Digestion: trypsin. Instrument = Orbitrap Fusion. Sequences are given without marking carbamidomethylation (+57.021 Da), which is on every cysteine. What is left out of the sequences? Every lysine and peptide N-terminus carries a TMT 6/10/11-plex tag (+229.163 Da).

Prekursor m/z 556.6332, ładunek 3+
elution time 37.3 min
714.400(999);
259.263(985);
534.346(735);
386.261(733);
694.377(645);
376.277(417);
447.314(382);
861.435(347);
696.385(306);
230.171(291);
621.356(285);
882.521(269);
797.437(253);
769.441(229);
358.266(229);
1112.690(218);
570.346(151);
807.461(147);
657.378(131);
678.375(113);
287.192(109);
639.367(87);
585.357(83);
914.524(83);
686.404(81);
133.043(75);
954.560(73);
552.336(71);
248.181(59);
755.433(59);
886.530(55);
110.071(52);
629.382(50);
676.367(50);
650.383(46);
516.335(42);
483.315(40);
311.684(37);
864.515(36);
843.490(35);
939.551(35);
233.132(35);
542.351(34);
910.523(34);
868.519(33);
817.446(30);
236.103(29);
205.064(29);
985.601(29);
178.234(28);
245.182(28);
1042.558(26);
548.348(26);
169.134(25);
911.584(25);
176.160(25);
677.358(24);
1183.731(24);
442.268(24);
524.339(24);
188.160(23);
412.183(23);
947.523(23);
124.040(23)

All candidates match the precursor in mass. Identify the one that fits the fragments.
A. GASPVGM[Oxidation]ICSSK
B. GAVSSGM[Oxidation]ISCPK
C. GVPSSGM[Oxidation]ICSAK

Selected: C, GVPSSGM[Oxidation]ICSAK. Matched b and y ions per candidate: 2 for A, 2 for B and 12 for C.

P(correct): 99%
Peak identities: b6 714.400, y3 534.346, b2 386.261, y4 694.377, y1 376.277, y2 447.314, b7 861.435, b6-H2O 696.385, whole tag 230.171, b7-CH4SO 797.437, a2 358.266, b4 570.346, y5 807.461, b5 657.378, b1 287.192, b5-H2O 639.367, a6 686.404, immonium C(cam) 133.043, b4-H2O 552.336, a5 629.382, y4-H2O 676.367, y3-H2O 516.335, b3 483.315, a4 542.351, b8-CH4SO 910.523, int GM[Oxidation] 205.064, y7-CH4SO 947.523